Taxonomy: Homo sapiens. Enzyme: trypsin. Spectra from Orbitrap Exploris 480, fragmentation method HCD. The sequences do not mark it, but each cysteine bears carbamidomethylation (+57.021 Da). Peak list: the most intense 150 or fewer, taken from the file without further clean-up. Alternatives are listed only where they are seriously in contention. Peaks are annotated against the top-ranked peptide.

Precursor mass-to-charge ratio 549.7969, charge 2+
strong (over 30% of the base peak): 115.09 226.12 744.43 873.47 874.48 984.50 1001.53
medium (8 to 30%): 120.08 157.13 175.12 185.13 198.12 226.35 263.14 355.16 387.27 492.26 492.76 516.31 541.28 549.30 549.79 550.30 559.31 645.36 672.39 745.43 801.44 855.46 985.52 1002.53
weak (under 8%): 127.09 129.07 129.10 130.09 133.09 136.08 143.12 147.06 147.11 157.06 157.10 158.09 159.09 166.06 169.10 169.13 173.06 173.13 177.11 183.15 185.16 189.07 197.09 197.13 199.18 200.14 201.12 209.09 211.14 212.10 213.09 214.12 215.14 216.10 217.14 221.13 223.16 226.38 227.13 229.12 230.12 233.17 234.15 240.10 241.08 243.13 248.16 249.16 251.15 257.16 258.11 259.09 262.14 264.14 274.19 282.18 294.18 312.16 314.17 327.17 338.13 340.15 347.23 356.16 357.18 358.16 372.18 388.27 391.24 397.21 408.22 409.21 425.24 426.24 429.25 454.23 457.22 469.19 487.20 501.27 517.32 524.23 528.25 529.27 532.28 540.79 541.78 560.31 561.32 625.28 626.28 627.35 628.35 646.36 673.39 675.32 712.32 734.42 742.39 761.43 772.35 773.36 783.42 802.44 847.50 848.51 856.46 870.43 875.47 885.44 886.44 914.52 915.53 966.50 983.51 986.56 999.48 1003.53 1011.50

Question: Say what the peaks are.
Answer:
158.09,y1-NH3
175.12,y1
198.12,a2
201.12,internal EV-CO
209.09,b2-NH3
215.14,internal EI-CO
226.12,b2
229.12,internal EV
230.12,internal QE-CO
240.10,internal QE-H2O
241.08,internal EE-H2O
243.13,internal EI
257.16,y2-NH3
258.11,internal QE
259.09,internal EE
274.19,y2
327.17,a3
338.13,b3-NH3
340.15,internal EVE-H2O
355.16,b3
356.16,b3 iso1
357.18,internal QEV
358.16,internal EVE
372.18,internal EEI
387.27,y3
388.27,y3 iso1
426.24,a4
454.23,b4
487.20,internal EVEE
492.26,y8-H2O²⁺
492.76,y8-H2O²⁺ iso1
501.27,y8²⁺
516.31,y4
517.32,y4 iso1
540.79,precursor-H2O²⁺
541.28,precursor-NH3²⁺
541.78,precursor-NH3²⁺ iso1
549.79,precursor²⁺
627.35,y5-H2O
628.35,y5-H2O iso1
645.36,y5
646.36,y5 iso1
712.32,b6
744.43,y6
745.43,y6 iso1
855.46,y7-H2O
856.46,y7-H2O iso1
873.47,y7
874.48,y7 iso1
875.47,y7 iso2
983.51,y8-H2O
984.50,y8-NH3
1001.53,y8
1002.53,y8 iso1
1003.53,y8 iso2

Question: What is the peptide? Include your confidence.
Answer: PQEVEEIVR
Confidence: 99%

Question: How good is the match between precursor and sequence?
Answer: Calculated m/z 549.7931 implies an error of +6.9 ppm.